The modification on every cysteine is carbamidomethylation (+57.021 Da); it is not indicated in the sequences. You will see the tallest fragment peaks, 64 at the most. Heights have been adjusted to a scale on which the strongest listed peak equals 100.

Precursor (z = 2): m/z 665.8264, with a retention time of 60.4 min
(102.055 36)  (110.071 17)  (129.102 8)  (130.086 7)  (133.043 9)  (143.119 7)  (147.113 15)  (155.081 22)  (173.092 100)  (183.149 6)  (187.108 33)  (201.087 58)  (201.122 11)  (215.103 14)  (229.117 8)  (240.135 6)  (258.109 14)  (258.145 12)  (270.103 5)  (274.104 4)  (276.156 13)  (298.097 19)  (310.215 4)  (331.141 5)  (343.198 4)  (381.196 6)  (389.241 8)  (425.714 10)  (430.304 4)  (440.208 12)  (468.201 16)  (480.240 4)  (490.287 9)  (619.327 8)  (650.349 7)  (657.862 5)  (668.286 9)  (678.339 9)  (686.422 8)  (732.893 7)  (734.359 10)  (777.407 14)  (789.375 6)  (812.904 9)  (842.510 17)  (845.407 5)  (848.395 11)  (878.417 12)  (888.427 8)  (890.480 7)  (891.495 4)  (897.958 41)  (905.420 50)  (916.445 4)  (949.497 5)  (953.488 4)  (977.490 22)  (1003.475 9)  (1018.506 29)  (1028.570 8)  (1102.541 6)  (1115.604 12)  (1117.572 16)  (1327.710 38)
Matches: {"EVVSAVESYYGK": "90%"}
Precursor mass error: -5.3 ppm
Matched intensity: 16%
Cleavages seen: 5 of 11
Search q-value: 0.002
Neutral mass: 1329.638 Da
Order not shown by the fragments: E1-V2, V6-G11
Assigned peaks:
- 102.06: a(1)
- 129.10: y(1)-H2O
- 130.09: y(1)-NH3
- 147.11: y(1)
- 187.11: y(2)-NH3
- 201.12: a(2)
- 229.12: b(2)
- 845.41: y(7)
- 916.45: y(8)
- 1003.48: y(9)
- 1102.54: y(10)
Likely also present: DVSGEGVQQGLLK/2 at m/z 665.35, with b(2) 215.10, y(4) 430.30, y(6) 686.42, y(8) 842.51, y(10) 1028.57, y(11) 1115.60

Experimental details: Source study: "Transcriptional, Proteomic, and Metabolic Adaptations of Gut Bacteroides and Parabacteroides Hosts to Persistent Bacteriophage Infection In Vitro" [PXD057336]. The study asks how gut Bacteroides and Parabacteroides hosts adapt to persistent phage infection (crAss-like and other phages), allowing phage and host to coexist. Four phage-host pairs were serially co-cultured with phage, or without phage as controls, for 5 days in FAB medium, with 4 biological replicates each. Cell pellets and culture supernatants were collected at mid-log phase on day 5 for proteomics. The proteins were cleaved with trypsin. Fragmentation by HCD; spectra measured on Orbitrap Exploris 480.